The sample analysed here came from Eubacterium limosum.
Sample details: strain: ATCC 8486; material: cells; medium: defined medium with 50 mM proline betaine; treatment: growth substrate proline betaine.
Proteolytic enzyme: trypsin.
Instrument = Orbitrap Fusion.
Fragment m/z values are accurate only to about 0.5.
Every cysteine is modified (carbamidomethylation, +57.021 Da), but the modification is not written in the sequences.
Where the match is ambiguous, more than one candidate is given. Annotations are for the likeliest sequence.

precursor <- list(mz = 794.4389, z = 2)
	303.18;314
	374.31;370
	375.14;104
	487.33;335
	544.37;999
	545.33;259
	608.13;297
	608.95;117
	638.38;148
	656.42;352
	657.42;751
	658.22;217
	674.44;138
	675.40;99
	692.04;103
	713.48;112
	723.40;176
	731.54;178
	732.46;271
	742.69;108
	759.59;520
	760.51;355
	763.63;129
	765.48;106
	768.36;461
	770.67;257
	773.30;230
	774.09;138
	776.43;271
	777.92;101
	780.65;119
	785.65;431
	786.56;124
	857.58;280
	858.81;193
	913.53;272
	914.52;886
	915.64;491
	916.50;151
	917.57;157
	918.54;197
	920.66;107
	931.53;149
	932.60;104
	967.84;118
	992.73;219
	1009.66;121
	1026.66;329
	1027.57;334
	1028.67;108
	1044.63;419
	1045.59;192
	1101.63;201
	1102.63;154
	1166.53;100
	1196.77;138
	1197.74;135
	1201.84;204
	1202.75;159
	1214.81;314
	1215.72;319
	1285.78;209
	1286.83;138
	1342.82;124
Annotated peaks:
ion	m/z
y3	303.18
y4	374.31
y4 isotope	375.14
y5	487.33
y6	544.37
y6 isotope	545.33
b7-18	656.42
y7	657.42
y7 isotope	658.22
b7	674.44
b8-18	713.48
b8	731.54
y8	770.67
p-18^2	785.65
y9	857.58
b10-18	913.53
y10	914.52
y10 isotope	915.64
b10	931.53
b10 isotope	932.60
y11-18	1009.66
b11-18	1026.66
y11	1027.57
y11 isotope	1028.67
b11	1044.63
b11 isotope	1045.59
b12	1101.63
b12 isotope	1102.63
b13-18	1196.77
y13	1201.84
y13 isotope	1202.75
b13	1214.81
b14	1285.78
b14 isotope	1286.83
b15	1342.82
ID: SDALSSIGSLIGIAGAR [99%]
Modified residues: none
Formula: C67H118N20O24
Theoretical neutral mass: 1586.8628 Da
Explained intensity: 65%
Backbone bonds with an ion: 11 of 16
Neutral mass: 1586.863 Da
Residues the ladder does not order: S1-L4, A16-R17